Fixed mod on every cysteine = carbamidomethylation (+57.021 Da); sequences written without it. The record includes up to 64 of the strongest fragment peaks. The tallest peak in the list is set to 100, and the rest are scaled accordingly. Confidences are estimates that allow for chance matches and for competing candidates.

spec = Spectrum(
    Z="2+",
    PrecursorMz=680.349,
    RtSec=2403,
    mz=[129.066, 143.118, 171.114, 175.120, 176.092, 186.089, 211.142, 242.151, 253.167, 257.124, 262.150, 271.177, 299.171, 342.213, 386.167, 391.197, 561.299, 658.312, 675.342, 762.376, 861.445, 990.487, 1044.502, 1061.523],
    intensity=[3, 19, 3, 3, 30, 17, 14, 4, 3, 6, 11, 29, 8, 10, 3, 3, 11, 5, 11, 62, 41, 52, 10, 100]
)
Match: GAGIAEVSNGLESR (prob. 99%)
Molecular formula: C55H94N18O22 | Monoisotopic mass: 1358.6790 Da | Backbone bonds with an ion: 11 of 13 | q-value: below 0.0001 | Protein match: Endolytic murein transglycosylase (mltG, Q57EQ5) | Position in protein: 113-126 | Precursor neutral mass: 1358.683 Da | Order taken from the database: G1-A2, G10-L11
What each peak is: b2 at 129.066, int. GI-CO at 143.118, int. GI at 171.114, y1 at 175.120, b3 at 186.089, int. AGI at 242.151, y2 at 262.150, a4 at 271.177, b4 at 299.171, y3 at 391.197, y5 at 561.299, y6-NH3 at 658.312, y6 at 675.342, y7 at 762.376, y8 at 861.445, y9 at 990.487, y10-NH3 at 1044.502, y10 at 1061.523

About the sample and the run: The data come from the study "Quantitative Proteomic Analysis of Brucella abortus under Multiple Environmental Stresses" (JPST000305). Taxonomy: Brucella abortus. Conditions of this sample: strain: 104-M; material: cells. The proteins had been digested by trypsin. Instrument used: Q Exactive.